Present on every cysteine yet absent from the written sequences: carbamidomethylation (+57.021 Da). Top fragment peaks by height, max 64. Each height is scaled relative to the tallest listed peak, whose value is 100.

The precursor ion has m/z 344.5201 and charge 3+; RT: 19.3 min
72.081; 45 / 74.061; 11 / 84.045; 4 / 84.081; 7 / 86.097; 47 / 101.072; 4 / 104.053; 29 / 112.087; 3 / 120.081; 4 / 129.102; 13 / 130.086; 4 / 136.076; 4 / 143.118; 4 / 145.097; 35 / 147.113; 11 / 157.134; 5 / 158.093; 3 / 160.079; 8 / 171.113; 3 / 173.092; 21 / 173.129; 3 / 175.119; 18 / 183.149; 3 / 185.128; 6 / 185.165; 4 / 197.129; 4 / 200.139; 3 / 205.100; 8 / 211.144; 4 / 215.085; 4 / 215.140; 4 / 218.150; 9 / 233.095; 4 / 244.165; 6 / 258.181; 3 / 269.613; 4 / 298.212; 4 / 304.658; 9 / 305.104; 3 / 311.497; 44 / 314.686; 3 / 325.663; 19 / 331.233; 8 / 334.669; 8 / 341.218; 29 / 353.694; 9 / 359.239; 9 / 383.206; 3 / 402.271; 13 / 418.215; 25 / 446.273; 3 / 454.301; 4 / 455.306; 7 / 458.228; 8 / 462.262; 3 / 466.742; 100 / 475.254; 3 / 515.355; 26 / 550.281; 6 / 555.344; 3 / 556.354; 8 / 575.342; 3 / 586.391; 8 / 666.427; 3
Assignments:
466.742	y7++
72.081	Imm-V
311.497	y7+++
104.053	Imm-M
418.215	y6++
175.119	y1
353.694	y5++
458.228	y7-NH3++
550.281	y4
197.129	b2
84.045	Imm-E-H2O
120.081	Imm-F
112.087	Imm-R-NH3
383.206	int. PER
158.093	y1-NH3
Shortlist:
- VPERPFMR (0.98)
Modifications: none | Monoisotopic mass: 1030.5382 Da | Mass error: +0.2 ppm | Share of listed intensity explained: 42% | Organism: Psylliodes chrysocephalus | Measured neutral mass: 1030.538 Da
Apparently also in the isolation window: TAIALAK (2+, m/z 344.22): y1 147.113, b2 173.092, y2 218.150, y3 331.233, y4 402.271, y5 515.355, y6 586.391

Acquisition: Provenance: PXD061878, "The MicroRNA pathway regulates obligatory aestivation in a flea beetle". Species of origin: Psylliodes chrysocephalus. Recorded for this sample: material: whole body, adult females (pool of 4). The protease used was trypsin. Instrument: Q Exactive; fragmentation: HCD.